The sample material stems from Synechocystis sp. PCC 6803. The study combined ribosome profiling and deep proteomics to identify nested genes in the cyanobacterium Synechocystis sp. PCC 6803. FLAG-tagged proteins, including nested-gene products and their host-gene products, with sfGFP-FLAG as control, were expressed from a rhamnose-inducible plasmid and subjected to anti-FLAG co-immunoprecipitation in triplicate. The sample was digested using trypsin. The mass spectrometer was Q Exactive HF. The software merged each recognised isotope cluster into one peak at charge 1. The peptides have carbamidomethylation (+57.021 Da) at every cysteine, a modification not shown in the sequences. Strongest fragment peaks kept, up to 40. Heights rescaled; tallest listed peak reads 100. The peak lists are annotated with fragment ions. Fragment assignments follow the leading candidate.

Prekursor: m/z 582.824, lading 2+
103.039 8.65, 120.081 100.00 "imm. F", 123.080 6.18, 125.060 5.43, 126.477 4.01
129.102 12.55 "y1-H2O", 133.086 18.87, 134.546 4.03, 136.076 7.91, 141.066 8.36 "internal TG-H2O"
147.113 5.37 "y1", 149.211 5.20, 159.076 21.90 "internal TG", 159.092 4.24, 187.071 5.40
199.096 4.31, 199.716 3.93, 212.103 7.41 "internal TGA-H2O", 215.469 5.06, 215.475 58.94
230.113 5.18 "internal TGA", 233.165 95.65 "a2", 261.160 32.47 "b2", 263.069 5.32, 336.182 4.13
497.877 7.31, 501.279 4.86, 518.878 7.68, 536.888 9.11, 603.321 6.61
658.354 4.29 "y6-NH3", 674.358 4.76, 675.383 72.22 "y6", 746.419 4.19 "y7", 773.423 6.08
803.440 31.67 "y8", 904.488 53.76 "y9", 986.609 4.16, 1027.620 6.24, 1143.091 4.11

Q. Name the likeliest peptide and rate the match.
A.
#1 FLTGAPFNGLK [0.99]

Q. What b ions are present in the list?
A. b2.

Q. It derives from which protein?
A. Zeta-carotene desaturase (crtQ, P74306), residues 100 to 110.